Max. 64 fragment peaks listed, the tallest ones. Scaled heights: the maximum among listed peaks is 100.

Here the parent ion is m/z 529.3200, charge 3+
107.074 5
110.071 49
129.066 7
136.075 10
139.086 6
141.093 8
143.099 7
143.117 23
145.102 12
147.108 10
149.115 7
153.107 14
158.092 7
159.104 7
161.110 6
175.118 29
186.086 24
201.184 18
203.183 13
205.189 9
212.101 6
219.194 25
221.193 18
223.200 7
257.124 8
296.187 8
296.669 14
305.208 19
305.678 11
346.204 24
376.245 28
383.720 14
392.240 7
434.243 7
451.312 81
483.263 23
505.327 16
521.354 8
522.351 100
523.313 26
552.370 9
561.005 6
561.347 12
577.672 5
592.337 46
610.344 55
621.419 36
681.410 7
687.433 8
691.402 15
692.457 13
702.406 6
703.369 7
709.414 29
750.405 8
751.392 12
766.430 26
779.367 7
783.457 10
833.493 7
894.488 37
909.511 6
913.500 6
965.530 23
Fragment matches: 451.312 (y1) | 522.351 (y2) | 621.419 (y3) | 692.457 (y4) | 376.245 (b1) | 523.313 (b2) | 610.344 (b3) | 709.414 (b4) | 766.430 (b5) | 894.488 (b6) | 965.530 (b7) | 505.327 (y2-NH3) | 592.337 (b3-H2O) | 691.402 (b4-H2O) | 158.092 (int. GQ-CO) | 186.086 (int. GQ) | 257.124 (int. GQA) | 305.208 (tag ion)
Suggested sequence: [iTRAQ8plex]-AFSVGQAVAK[iTRAQ8plex]
How sure: almost certain, 99%
Alternatives: none close
Formula: C58[13C]14H120N18[15N]2O19 | Theoretical neutral mass: 1584.9449 Da | Error: -4.2 ppm | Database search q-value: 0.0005 | Protein match: Carbamoyl-phosphate synthase (glutamine-hydrolyzing) (PTTT1_LOCUS19455, A0A8J9TBH4) | Position in protein: 839-848 | Species: Phaeodactylum tricornutum | Neutral mass: 1584.938 Da | Stretches of unproven order: none

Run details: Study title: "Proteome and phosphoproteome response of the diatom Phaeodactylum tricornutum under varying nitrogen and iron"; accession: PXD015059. organism=Phaeodactylum tricornutum. The sample: material: cells. The protease used was trypsin. Instrument for these spectra: LTQ Orbitrap Velos.